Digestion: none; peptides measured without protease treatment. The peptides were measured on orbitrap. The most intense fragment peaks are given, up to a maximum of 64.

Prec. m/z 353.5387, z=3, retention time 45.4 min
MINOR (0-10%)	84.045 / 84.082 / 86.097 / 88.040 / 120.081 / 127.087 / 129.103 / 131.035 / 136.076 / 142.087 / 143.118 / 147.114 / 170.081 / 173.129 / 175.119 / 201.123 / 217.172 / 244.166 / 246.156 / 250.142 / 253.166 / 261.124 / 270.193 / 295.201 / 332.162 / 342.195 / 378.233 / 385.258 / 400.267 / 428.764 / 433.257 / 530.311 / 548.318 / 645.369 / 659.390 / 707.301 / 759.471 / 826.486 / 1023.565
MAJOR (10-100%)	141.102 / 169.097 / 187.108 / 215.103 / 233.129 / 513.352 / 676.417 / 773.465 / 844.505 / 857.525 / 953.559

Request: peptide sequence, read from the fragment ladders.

The neutral mass of the precursor (m/z 353.5387, 3+) is 1057.594 Da.

The y ladder begins at 19.018 (water plus a proton) and is read from the C-terminus:
y1 147.114: +128.096 = K
y2 244.166: +97.052 = P
y3 400.267: +156.101 = R
y4 513.352: +113.085 = L/I
y5 676.417: +163.065 = Y
y6 773.465: +97.048 = P
y7 844.505: +71.040 = A
Last y ion to MH+: 214.10 = a gap consistent with D + V

Combined: <214.10>APYLRPK. These steps give only the mass of each gap. L is written for L/I.

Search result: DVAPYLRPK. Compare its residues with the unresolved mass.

DV weighs 214.095, for the gap of 214.10.
The peptide's calculated mass is 1057.592 Da.

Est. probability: 99%
Peak labels: imm. K-NH3 = 84.082, imm. L/I = 86.097, a1 = 88.040, y1-H2O = 129.103, imm. Y = 136.076, int(AP-CO) = 141.102, y1 = 147.114, int(AP) = 169.097, a2 = 187.108, b2 = 215.103, int(PY-CO) = 233.129, y2 = 244.166, int(PY) = 261.124, int(LR) = 270.193, int(APY) = 332.162, y3 = 400.267, int(YLR) = 433.257, y4 = 513.352, int(PYLR) = 530.311, y5-NH3 = 659.390, y5 = 676.417, y6 = 773.465, y7 = 844.505